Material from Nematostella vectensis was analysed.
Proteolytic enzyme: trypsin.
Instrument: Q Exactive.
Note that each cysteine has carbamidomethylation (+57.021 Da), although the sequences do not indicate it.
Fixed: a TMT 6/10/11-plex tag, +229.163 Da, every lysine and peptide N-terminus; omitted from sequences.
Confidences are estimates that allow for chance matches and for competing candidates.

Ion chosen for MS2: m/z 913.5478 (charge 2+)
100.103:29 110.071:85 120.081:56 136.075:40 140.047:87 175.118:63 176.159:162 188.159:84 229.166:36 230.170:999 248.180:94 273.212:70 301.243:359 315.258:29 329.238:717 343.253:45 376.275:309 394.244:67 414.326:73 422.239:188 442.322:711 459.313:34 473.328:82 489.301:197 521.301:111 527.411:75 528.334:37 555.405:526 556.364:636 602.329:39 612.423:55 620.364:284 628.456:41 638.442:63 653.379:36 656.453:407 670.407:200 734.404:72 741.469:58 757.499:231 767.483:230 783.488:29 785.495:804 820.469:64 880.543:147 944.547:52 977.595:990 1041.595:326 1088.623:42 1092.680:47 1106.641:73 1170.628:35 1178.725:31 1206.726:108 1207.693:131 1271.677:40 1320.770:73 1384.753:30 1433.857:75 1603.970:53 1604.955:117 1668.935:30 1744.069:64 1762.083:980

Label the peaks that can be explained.
230.17  intact tag
301.24  a1
329.24  b1
376.28  y1
414.33  a2
422.24  int(PPLN)
442.32  b2
459.31  y2-64
489.30  y7-64^2
521.30  y7^2
527.41  a3
555.41  b3
556.36  y3-64
620.36  y3
628.46  a4
638.44  b4-18
656.45  b4
670.41  y4-64
734.40  y4
757.50  a5
767.48  b5-18
783.49  y5-64
785.50  b5
880.54  y6-64
944.55  y6
977.60  y7-64
1041.60  y7
1092.68  b8
1106.64  y8-64
1170.63  y8
1178.73  a9
1206.73  b9
1207.69  y9-64
1271.68  y9
1320.77  y10-64
1433.86  y11-64

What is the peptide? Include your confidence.
  VLLTEPPLNPM[Oxidation]K (very strong, 99%)

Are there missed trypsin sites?
Count: 0.

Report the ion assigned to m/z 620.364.
At m/z 620.364: y3, corresponding to the last 3 residues (PMK), charge 1+.